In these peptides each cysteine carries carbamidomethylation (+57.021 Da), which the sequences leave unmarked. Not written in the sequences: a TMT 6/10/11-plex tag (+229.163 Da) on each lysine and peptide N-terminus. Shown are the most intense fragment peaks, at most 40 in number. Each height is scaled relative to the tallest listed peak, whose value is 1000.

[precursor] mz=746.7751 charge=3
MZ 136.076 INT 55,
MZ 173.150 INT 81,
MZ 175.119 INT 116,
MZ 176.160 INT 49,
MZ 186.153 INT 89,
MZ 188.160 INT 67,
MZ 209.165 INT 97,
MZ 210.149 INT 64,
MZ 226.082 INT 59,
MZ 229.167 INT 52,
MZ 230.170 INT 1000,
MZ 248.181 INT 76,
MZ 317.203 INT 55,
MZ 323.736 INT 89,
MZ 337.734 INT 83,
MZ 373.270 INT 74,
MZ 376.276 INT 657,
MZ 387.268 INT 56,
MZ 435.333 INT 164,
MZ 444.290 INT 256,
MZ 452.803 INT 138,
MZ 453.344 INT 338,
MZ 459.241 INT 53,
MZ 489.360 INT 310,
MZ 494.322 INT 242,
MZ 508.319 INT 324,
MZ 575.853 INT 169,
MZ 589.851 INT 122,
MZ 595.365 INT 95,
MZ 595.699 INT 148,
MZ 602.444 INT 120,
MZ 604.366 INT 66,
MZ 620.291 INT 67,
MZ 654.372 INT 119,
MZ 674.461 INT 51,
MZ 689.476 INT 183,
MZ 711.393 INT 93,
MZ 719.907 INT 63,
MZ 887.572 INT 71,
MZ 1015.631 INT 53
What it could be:
1) SKVNQYENQSLIK - 99%
Modifications: only the fixed ones
Monoisotopic mass: 2237.2988 Da
Explained intensity: 60%
Bond coverage: 12 of 12
Source protein: 60S ribosomal protein L35A (EMIHUDRAFT_428796, R1G2M9)
Position in protein: 23-35
Neutral mass: 2237.303 Da
Stretches of unproven order: none
Ion assignments:
MZ 136.076 INT 55 [imm Y],
MZ 173.150 INT 81 [n/a],
MZ 175.119 INT 116 [n/a],
MZ 176.160 INT 49 [n/a],
MZ 186.153 INT 89 [n/a],
MZ 188.160 INT 67 [n/a],
MZ 209.165 INT 97 [n/a],
MZ 210.149 INT 64 [n/a],
MZ 226.082 INT 59 [n/a],
MZ 229.167 INT 52 [n/a],
MZ 230.170 INT 1000 [intact tag],
MZ 248.181 INT 76 [n/a],
MZ 317.203 INT 55 [b1],
MZ 323.736 INT 89 [n/a],
MZ 337.734 INT 83 [b2^2],
MZ 373.270 INT 74 [n/a],
MZ 376.276 INT 657 [y1],
MZ 387.268 INT 56 [b3^2],
MZ 435.333 INT 164 [n/a],
MZ 444.290 INT 256 [b4^2],
MZ 452.803 INT 138 [n/a],
MZ 453.344 INT 338 [n/a],
MZ 459.241 INT 53 [n/a],
MZ 489.360 INT 310 [y2],
MZ 494.322 INT 242 [n/a],
MZ 508.319 INT 324 [b5^2],
MZ 575.853 INT 169 [n/a],
MZ 589.851 INT 122 [b6^2],
MZ 595.365 INT 95 [n/a],
MZ 595.699 INT 148 [n/a],
MZ 602.444 INT 120 [y3],
MZ 604.366 INT 66 [n/a],
MZ 620.291 INT 67 [n/a],
MZ 654.372 INT 119 [b7^2],
MZ 674.461 INT 51 [b2],
MZ 689.476 INT 183 [y4],
MZ 711.393 INT 93 [b8^2],
MZ 719.907 INT 63 [n/a],
MZ 887.572 INT 71 [b4],
MZ 1015.631 INT 53 [b5]

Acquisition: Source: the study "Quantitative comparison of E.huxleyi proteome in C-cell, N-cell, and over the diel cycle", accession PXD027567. The sample material stems from Emiliania huxleyi. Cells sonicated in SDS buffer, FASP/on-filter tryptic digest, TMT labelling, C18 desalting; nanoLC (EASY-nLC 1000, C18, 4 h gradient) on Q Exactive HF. Digestion of the proteins employed trypsin. MS2 spectra: HCD, acquired on Q Exactive HF.